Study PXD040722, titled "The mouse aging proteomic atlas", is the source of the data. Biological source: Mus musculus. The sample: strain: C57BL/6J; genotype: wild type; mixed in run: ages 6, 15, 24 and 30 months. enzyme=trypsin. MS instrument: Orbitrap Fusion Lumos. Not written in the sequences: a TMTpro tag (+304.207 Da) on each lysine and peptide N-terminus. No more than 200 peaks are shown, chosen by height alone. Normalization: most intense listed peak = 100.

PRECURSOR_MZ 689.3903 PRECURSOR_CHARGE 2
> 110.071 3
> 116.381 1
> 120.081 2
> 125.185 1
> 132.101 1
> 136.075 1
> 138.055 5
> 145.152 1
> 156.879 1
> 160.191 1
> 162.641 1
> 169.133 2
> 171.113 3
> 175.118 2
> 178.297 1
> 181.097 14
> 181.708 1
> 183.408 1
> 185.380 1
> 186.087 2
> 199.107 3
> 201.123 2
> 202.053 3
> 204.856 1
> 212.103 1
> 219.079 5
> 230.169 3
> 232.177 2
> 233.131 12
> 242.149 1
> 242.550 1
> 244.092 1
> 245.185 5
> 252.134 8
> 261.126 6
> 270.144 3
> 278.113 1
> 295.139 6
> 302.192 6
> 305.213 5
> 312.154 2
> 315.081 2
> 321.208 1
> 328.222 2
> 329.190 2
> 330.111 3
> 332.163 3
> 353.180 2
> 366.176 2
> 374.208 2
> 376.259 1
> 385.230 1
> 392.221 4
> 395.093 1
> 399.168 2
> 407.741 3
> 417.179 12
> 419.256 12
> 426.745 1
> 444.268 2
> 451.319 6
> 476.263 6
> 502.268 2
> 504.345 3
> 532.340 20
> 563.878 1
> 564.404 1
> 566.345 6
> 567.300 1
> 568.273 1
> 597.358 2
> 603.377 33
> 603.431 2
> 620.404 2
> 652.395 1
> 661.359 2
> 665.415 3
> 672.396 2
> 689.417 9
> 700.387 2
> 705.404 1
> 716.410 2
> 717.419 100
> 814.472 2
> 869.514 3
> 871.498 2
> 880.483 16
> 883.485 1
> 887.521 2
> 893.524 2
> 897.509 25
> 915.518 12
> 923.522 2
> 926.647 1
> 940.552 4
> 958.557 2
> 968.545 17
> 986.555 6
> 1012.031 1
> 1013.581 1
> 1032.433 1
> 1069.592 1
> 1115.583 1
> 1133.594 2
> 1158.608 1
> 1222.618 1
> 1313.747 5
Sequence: NIANPTAM(+15.99)LL
ID confidence: 0.99
Modifications: oxidation on M8 | Monoisotopic mass: 1376.7658 Da | Precursor error: +0.2 ppm | Share of listed intensity explained: 68% | From protein: Isocitrate dehydrogenase [NAD] subunit, mitochondrial (Idh3b, Q91VA7) | Measured neutral mass: 1376.766 Da | Order taken from the database: none
Peak labels:
171.113,int PT-CO
181.097,int PT-H2O
186.087,int AN
199.107,int PT
212.103,int NP
219.079,int AM(+15.99)
233.131,int M(+15.99)L-CO
245.185,y(2)+
252.134,int PTA-H2O
261.126,int M(+15.99)L
270.144,int PTA
305.213,tag ion
328.222,y(3)-CH4SO+
332.163,int AM(+15.99)L
374.208,y(3)-H2O+
392.221,y(3)+
417.179,int PTAM(+15.99)
419.256,b(1)+
504.345,a(2)+
532.340,b(2)+
597.358,y(6)-CH4SO+
603.377,b(3)+
661.359,y(6)+
700.387,b(4)-NH3+
717.419,b(4)+
814.472,b(5)+
887.521,a(6)+
897.509,b(6)-H2O+
915.518,b(6)+
958.557,a(7)+
968.545,b(7)-H2O+
986.555,b(7)+
1069.592,b(8)-CH4SO+
1115.583,b(8)-H2O+
1133.594,b(8)+